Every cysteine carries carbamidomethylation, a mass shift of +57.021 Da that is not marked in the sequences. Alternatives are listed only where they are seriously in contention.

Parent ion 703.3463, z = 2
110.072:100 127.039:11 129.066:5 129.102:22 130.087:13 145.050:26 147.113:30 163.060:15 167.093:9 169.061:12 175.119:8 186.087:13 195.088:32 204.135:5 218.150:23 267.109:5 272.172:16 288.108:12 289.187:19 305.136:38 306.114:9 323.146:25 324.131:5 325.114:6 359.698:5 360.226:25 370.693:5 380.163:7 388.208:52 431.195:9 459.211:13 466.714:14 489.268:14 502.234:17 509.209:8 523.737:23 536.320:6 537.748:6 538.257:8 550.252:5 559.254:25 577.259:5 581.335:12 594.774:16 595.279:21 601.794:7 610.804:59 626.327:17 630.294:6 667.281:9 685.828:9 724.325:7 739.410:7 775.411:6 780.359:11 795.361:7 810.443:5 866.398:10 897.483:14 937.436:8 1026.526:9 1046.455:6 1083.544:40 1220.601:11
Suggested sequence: GQHGESALHEAAAK (99%)
PTMs: none; Intensity explained: 70%; Backbone bonds with an ion: 12 of 13; Protein: Uncharacterized protein (CHLRE_17g735350v5, A0A2K3CRC2); Protein positions: 180-193; Organism: Chlamydomonas reinhardtii; Order not shown by the fragments: G1-Q2
What each peak is: 110.072: immonium H, 129.102: y1-18, 130.087: y1-17, 147.113: y1, 167.093: HG-28 internal, 169.061: b2-17, 186.087: b2, 195.088: HG internal, 218.150: y2, 267.109: HE internal, 289.187: y3, 305.136: b3-18, 323.146: b3, 324.131: HGE internal, 360.226: y4, 380.163: b4, 459.211: b9^2, 489.268: y5, 509.209: b5, 523.737: b10^2, 550.252: b11-18^2, 559.254: b11^2, 594.774: b12^2, 595.279: b12^2+i, 601.794: y12-18^2, 610.804: y12^2, 626.327: y6, 630.294: b13^2, 667.281: b7, 739.410: y7, 780.359: b8, 810.443: y8, 897.483: y9, 1026.526: y10, 1046.455: b10, 1083.544: y11, 1220.601: y12

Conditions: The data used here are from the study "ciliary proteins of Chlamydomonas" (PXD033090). Sampled organism(s): Chlamydomonas reinhardtii. The sample: strain: 21gr (CC-1690, mt+); genotype: wild type; material: cilia. Peptides were generated by digestion with trypsin. The instrument in this experiment was Q Exactive HF; ions were fragmented by HCD.